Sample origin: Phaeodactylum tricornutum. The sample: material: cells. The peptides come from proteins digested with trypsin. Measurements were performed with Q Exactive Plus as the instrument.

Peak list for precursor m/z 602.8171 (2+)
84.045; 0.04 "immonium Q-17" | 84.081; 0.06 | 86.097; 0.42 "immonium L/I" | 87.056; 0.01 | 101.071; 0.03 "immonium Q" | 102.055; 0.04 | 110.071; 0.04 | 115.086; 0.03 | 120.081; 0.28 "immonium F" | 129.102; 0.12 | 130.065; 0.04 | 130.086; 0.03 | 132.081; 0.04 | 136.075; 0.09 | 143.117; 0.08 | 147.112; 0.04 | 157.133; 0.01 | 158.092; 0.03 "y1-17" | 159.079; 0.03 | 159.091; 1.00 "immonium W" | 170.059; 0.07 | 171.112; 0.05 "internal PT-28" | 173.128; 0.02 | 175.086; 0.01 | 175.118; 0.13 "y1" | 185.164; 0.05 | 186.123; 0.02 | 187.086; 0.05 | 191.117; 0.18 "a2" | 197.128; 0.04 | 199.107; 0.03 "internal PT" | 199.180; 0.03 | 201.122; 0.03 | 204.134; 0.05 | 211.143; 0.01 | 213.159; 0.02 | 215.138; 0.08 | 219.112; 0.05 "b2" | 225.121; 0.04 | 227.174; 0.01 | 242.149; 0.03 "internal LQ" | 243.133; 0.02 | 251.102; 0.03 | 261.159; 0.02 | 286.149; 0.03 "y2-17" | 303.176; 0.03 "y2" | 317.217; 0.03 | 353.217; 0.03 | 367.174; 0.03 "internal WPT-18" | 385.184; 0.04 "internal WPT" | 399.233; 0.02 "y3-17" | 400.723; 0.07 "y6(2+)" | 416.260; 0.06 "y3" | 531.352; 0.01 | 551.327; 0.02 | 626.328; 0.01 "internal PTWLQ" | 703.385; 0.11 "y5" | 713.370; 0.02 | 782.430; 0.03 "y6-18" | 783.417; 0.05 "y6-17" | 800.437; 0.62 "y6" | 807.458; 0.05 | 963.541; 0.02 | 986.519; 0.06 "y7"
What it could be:
  AFWPTWLQR (99%)
Mods: none; Formula: C60H81N15O12; Precursor error: +0.6 ppm; Explained intensity: 71%; Backbone bonds with an ion: 6 of 8; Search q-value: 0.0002; Protein: Aminotransferase class I/classII large domain-containing protein (PHATRDRAFT_43315, B7FRU6); Protein positions: 414-422; Taxon: Phaeodactylum tricornutum